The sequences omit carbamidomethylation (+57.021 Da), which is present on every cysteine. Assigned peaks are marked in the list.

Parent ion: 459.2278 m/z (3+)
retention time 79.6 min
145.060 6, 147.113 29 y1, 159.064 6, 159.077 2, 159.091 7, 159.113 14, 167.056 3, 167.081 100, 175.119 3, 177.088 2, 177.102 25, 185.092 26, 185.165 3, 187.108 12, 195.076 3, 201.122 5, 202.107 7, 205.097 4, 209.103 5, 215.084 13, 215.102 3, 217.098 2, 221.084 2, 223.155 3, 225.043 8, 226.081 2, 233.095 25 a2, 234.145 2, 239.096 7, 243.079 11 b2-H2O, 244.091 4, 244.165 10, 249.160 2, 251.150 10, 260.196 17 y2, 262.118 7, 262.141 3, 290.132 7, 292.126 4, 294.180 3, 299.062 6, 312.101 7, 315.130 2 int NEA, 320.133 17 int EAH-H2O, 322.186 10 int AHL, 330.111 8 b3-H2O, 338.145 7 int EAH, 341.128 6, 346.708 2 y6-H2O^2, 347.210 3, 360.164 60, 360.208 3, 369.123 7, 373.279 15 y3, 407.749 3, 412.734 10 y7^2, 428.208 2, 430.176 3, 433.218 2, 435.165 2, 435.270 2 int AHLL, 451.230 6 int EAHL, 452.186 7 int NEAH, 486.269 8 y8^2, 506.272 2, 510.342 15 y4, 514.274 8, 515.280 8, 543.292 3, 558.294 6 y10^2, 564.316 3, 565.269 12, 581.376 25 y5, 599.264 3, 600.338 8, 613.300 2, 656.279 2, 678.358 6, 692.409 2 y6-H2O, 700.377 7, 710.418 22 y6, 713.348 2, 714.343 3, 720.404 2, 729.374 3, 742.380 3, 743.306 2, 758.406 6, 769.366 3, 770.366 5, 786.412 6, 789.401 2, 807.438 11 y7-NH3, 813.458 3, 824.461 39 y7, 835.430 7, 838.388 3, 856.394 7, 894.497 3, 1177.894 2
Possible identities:
- EMSGFNEAHLLK: 0.99
PTMs: none
Chemical formula: C60H94N16O19S
Monoisotopic mass: 1374.6602 Da
Precursor error: +1.0 ppm
Bonds covered: 9 of 11
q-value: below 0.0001
Protein: Flagellar assembly protein FliH (B9G79_02460, A0A1Z3N4W5)
Residues: 133-144
Taxon: Bdellovibrio bacteriovorus
Neutral mass: 1374.662 Da

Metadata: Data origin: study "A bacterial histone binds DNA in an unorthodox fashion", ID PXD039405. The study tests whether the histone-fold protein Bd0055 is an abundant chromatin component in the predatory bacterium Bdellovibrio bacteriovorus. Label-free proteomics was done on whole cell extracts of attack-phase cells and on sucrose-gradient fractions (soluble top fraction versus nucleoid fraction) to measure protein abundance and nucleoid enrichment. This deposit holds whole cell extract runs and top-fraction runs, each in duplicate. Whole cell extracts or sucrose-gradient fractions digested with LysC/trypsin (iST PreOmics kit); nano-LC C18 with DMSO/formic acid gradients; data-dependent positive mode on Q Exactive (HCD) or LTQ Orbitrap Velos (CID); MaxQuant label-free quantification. Experimental condition: organism: Bdellovibrio bacteriovorus; material: cells; extract: whole cell extract; method: Q Exactive, HCD, 120 min gradient. Enzymatic digestion was performed using trypsin. The spectra were recorded with HCD fragmentation.